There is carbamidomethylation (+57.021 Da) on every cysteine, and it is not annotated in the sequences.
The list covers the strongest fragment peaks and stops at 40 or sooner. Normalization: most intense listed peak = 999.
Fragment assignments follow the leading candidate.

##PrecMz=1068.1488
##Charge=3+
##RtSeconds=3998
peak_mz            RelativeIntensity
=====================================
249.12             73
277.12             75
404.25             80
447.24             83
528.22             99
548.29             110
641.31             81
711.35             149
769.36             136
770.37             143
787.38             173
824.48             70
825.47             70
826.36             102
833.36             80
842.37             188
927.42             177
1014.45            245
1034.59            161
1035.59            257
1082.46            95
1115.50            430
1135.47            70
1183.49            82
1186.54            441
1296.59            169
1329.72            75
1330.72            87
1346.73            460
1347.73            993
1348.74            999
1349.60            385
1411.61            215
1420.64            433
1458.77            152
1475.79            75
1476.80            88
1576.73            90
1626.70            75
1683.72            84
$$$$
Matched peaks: 447.24 = y3; 548.29 = y4; 711.35 = y5; 927.42 = y7; 1014.45 = y8; 1115.50 = y9; 1186.54 = y10; 1349.60 = y11; 1420.64 = y12; 1576.73 = y14; 277.12 = b2; 1082.46 = b9; 1183.49 = b10; 1296.59 = b11; 1411.61 = b12; 1626.70 = b14; 1683.72 = b15; 842.37 = b15^2; 833.36 = b15-18^2; 249.12 = a2
Hits:
1. FESDGFRDQTLDSQGVAYATSTDYTNWK (confident, 99%)
Chemical formula: C140H200N36O51; Calculated mass: 3201.4163 Da; Bonds covered: 16 of 27; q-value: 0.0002; Source protein: Uncharacterized protein (PBR_0146, D8DXW1); Position in protein: 436-463; Species: Segatella baroniae; Measured neutral mass: 3201.425 Da; Residues the ladder does not order: F1-E2, S3-Q9, S13-Q14, T22-D23, N26-K28
Further peaks fit a co-eluting peptide: IGTCGGLQPNTPIGTYVASVK, 2+, precursor 1067.05. Ions: 404.25 = y4; 787.38 = b8; 1034.59 = y10; 1346.73 = y13

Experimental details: organism=Segatella baroniae B14. Sample details: strain: B14; material: cells; medium: M2-B. The protease used was trypsin. For these measurements the instrument was Q Exactive HF and fragmentation was done by HCD.